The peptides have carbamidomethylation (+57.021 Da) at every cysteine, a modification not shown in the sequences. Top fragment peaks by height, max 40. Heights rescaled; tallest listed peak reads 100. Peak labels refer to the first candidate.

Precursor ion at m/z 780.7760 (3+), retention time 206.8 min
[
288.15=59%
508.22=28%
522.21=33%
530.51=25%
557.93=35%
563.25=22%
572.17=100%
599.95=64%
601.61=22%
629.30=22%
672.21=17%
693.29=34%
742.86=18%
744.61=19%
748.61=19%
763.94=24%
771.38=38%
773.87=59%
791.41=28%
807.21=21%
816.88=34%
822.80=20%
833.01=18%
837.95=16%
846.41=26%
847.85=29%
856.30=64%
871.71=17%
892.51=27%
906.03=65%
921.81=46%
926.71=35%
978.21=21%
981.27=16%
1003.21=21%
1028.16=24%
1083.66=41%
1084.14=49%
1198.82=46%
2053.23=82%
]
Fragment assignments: 288.15 (y2 +IR), 530.51 (y4 +EL), 629.30 (y5 +V), 742.86 (y6 +L), 871.71 (y7 +E), 1198.82 (y10 +PVM), 599.95 (y10++), 522.21 (b9++), 572.17 (b10++ +V), 856.30 (b15++), 906.03 (b16++ +V), 2053.23 (b18 +EL), 1083.66 (b19++ +I), 847.85 (b15-H2O++)
Proposed sequence: VIGMHFFNPVPVMELVELIR
Confidence: 90%
PTMs: none; Formula: C110H174N26O26S2; Intensity explained: 48%; Backbone bonds with an ion: 8 of 19; Protein match: 3-hydroxybutyryl-CoA dehydrogenase (hbd1, A0A975BLC0); Location: 137-156; Observed mass: 2339.306 Da; Residues whose order the peaks leave open: V1-P9, P11-M13, E17-L18

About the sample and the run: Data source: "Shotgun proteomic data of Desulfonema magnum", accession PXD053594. Sample organism: Desulfonema magnum str. Montpellier. Recorded for this sample: material: cells; medium: butyrate; extract: whole-cell lysate, in-solution tryptic digest (shotgun). Protease: trypsin. The mass spectrometer used for acquisition was Bruker Daltonics amaZon series. The fragment scans are low resolution (about ±0.5 m/z).